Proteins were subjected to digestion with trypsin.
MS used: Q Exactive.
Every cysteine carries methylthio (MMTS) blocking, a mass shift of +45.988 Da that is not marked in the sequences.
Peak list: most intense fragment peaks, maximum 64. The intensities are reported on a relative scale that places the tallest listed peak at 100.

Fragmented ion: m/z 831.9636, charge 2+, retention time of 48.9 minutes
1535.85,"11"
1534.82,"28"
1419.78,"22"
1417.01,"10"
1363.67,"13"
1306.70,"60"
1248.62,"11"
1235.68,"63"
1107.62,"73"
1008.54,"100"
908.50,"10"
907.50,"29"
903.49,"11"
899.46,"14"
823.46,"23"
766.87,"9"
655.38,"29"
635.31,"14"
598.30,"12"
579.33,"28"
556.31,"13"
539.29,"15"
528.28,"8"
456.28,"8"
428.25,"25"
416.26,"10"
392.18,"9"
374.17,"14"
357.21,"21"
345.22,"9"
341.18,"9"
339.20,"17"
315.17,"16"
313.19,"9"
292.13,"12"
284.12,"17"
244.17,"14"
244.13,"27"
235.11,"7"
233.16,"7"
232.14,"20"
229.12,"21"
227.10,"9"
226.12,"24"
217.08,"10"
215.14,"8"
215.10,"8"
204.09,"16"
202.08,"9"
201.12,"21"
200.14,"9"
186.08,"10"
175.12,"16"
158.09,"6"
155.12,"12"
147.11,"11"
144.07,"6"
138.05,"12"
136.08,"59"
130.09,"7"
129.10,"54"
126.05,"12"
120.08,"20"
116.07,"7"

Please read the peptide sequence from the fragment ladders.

The precursor appears at m/z 831.9636 with charge 2+; its neutral mass is 1661.913 Da.

In the y series, reading runs from the C-terminus and begins at water plus a proton (19.018):
y1 175.12: +156.10 = R
y2 232.14: +57.02 = G
y3 345.22: +113.08 = L/I
y4 416.26: +71.04 = A
y5 579.33: +163.07 = Y
y ion 907.50: +328.17 = residues left unassigned
y ion 1008.54: +101.04 = T
y ion 1107.62: +99.08 = V
y ion 1235.68: +128.06 = Q
y ion 1306.70: +71.02 = A
y ion 1419.78: +113.08 = L/I
y ion 1534.82: +115.04 = D
Gap from the last y ion to MH+: 128.10 = K

b ions in order from the N-terminus, measured from a proton (1.007):
b2 244.13: +243.12 = a gap consistent with D + K, or R + S
b3 357.21: +113.08 = L/I
b4 428.25: +71.04 = A
b5 556.31: +128.06 = Q
b6 655.38: +99.07 = V

Combined: KDLAQVT[328.17 Da]YALGR. These steps give only the mass of each gap. Mass does not tell L from I, so L stands for either.

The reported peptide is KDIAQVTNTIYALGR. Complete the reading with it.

NTI weighs 328.175, for the gap of 328.17.
Its calculated mass is 1661.910 Da, and the precursor gives 1661.913.

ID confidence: very high, 99%
Annotated peaks:
m/z 175.12: y1 +R
m/z 232.14: y2 +G
m/z 345.22: y3 +L
m/z 416.26: y4 +A
m/z 579.33: y5 +Y
m/z 907.50: y8 +NTI
m/z 1008.54: y9 +T
m/z 1107.62: y10 +V
m/z 1235.68: y11 +Q
m/z 1306.70: y12 +A
m/z 1419.78: y13 +I
m/z 1534.82: y14 +D
m/z 244.13: b2 +KD
m/z 357.21: b3 +I
m/z 428.25: b4 +A
m/z 556.31: b5 +Q
m/z 655.38: b6 +V
m/z 158.09: y1-NH3
m/z 226.12: b2-H2O
m/z 227.10: b2-NH3
m/z 339.20: b3-H2O
m/z 539.29: b5-NH3
m/z 823.46: p-NH3++
m/z 201.12: int. VT
m/z 215.14: int. TI
m/z 229.12: int. DI
m/z 235.11: int. YA
m/z 313.19: int. IAQ
m/z 315.17: int. VTN
m/z 136.08: Imm-Y